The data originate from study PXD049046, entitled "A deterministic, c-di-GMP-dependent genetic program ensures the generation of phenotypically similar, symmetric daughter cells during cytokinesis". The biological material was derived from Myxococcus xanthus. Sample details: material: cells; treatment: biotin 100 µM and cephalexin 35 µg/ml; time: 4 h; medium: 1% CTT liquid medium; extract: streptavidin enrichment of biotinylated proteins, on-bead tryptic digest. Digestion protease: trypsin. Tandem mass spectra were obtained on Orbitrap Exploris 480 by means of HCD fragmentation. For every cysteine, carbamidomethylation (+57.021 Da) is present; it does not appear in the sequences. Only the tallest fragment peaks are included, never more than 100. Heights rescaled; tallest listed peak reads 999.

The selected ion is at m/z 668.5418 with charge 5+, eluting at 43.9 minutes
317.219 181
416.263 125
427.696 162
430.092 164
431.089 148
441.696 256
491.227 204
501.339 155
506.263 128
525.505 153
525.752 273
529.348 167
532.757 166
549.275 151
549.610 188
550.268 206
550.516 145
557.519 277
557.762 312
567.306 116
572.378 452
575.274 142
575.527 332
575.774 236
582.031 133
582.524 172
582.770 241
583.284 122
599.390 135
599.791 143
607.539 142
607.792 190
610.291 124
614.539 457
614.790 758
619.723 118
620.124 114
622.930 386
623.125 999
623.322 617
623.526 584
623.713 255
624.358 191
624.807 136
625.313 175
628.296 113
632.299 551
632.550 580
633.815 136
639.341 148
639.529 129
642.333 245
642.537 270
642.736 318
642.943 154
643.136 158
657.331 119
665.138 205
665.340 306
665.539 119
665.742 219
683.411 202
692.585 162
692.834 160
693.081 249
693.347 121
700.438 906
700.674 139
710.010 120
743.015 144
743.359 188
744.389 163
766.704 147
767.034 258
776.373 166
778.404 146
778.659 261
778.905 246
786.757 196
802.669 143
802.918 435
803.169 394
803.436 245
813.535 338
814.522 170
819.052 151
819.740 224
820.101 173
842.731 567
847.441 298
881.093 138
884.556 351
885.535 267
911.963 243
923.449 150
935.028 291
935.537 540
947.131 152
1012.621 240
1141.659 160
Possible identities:
#1 MPHNHQHVLATLHEADASHAEQAIQAALAVK: probable
Calculated monoisotopic mass: 3337.6738 Da
Intensity explained: 35%
Bonds covered: 16 of 30
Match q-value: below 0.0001
Source protein: L-glutamate gamma-semialdehyde dehydrogenase (pruA, A0A7Y4MRI5)
Protein positions: 62-92
Stretches of unproven order: H3-H7, L9-A10, L12-H13, A15-A20, A27-L28, A29-K31
Peak annotations: {"317.219": "y3", "441.696": "b7(2+)", "491.227": "b8(2+)", "501.339": "y5", "506.263": "b13(3+)", "549.275": "b14(3+)", "549.610": "b14(3+) 13C", "572.378": "y6", "583.284": "b10(2+)", "622.930": "y29(5+)", "624.807": "b11-H2O(2+)", "625.313": "b11-H2O(2+) 13C", "633.815": "b11(2+)", "642.333": "y30(5+)", "642.537": "y30(5+) 13C", "642.736": "y30(5+) 13C2", "665.138": "precursor-NH3(5+)", "665.340": "precursor-NH3(5+) 13C", "665.539": "precursor-NH3(5+) 13C2", "665.742": "precursor-NH3(5+) 13C3", "683.411": "y7-NH3", "700.438": "y7", "776.373": "b21(3+)", "786.757": "y23(3+)", "802.918": "y16-H2O(2+)", "813.535": "y8", "819.052": "b22(3+)", "842.731": "b23(3+)", "847.441": "y17(2+)", "884.556": "y9", "911.963": "y18(2+)", "1012.621": "y10", "1141.659": "y11"}